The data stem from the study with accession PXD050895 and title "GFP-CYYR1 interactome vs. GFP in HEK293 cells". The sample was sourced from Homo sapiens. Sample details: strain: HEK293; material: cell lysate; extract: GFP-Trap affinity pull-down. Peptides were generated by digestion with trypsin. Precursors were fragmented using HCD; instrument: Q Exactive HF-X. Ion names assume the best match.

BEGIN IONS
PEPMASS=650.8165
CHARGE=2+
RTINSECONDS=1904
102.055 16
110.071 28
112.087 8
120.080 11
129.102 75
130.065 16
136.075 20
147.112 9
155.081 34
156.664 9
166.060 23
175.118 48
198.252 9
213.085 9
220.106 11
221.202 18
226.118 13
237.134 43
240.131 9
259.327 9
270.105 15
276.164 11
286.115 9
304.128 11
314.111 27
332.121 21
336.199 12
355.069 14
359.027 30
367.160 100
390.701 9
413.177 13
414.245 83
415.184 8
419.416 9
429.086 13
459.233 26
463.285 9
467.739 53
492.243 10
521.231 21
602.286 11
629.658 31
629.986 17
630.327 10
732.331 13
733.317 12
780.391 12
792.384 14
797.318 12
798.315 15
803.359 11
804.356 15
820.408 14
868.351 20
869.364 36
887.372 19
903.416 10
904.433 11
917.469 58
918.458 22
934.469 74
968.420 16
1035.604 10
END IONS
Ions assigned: 175.118 [y1]; 414.245 [y4]; 780.391 [y8]; 390.701 [y8++]; 934.469 [y10]; 467.739 [y10++]; 602.286 [y13++]; 155.081 [b2]; 367.160 [b4]; 521.231 [b6]; 887.372 [b10]; 459.233 [y10-NH3++]; 869.364 [b10-H2O]; 240.131 [internal PAA]; 270.105 [internal GPD]; 112.087 [imm R-NH3]
Peptide matches:
1. PGPDPGPGPDPAAR | 70%
Precursor neutral mass: 1299.618 Da